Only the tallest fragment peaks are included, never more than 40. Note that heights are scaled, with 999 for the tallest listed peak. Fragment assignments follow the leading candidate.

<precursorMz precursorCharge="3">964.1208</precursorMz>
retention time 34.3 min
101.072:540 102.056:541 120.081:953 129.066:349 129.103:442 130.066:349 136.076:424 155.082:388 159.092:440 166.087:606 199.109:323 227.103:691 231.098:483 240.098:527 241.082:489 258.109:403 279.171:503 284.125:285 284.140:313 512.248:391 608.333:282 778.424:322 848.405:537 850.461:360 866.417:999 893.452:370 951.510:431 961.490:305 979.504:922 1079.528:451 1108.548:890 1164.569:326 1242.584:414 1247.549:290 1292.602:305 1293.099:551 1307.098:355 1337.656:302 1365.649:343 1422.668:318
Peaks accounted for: y1 +F 166.087, y2 +I 279.171, y6 778.424, y7 +D 893.452, y8 +W 1079.528, y9 +Y 1242.584, b4 512.248, b7 +APW 866.417, b8 +I 979.504, b9 +E 1108.548, b11 +QE 1365.649, b12 +G 1422.668, b2-H2O 241.082, b7-H2O 848.405, b8-H2O 961.490, a1 102.056, a2 231.098, a8 951.510, a11 1337.656, int. GP 155.082, int. EP-CO 199.109, int. EP 227.103, int. EQ-H2O 240.098, int. EQ 258.109, int. EGP 284.125, int. PW 284.140, int. PRAPW 608.333, imm. Q 101.072, imm. F 120.081, imm. Y 136.076, imm. W 159.092
Sequence: EEPRAPWIEQEGPEYWDRNTQIF, 0.99
Backbone bonds with an ion: 12 of 22; Measured neutral mass: 2889.341 Da

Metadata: The sample was taken from Homo sapiens. Recorded for this sample: strain: EBV-transformed B-lymphoblastoid cell line; material: cells; medium: RPMI with 10% fetal calf serum; extract: HLA-DQ bound peptides, anti-DQ affinity purification and acid elution; method: nano-LC C18, Q Exactive data-dependent acquisition, positive mode. The data were collected using HCD fragmentation.